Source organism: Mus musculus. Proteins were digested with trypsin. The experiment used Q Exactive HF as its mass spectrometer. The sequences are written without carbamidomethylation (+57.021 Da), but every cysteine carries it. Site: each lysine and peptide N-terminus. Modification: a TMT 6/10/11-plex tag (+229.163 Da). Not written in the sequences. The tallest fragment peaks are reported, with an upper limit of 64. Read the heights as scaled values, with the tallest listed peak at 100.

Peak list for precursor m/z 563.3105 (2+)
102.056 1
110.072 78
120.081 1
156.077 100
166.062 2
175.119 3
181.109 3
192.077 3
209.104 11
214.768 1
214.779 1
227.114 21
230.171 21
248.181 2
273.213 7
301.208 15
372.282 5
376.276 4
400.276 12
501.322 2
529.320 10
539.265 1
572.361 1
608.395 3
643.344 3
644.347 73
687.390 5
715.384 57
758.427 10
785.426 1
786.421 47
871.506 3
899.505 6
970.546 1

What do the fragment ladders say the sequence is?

The precursor ion (m/z 563.3105, charge 2+) has a neutral mass of 1124.606 Da.

The b-ion series, read from the N-terminus, with a start of 1.007 (one proton):
b1 301.208: +300.201 = A with the terminal +229.16
b2 400.276: +99.068 = V
b3 529.320: +129.044 = E
b4 644.347: +115.027 = D
b5 715.384: +71.037 = A
b6 786.421: +71.037 = A
b7 899.505: +113.084 = L/I
b8 970.546: +71.041 = A
Last b -> MH+ - H2O (whole peptide): 137.06 = H

The matched peptide reads AVEDAALAH and has a calculated mass of 1124.603 Da. These steps cannot tell L from I.

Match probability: 0.99
Identified fragments:
E immonium: 102.056
H immonium: 110.072
y1: 156.077
y2-H2O: 209.104
y2: 227.114
intact tag: 230.171
a1: 273.213
b1: 301.208
a2: 372.282
b2: 400.276
a3: 501.322
b3: 529.320
b4: 644.347
a5: 687.390
b5: 715.384
a6: 758.427
b6: 786.421
a7: 871.506
b7: 899.505
b8: 970.546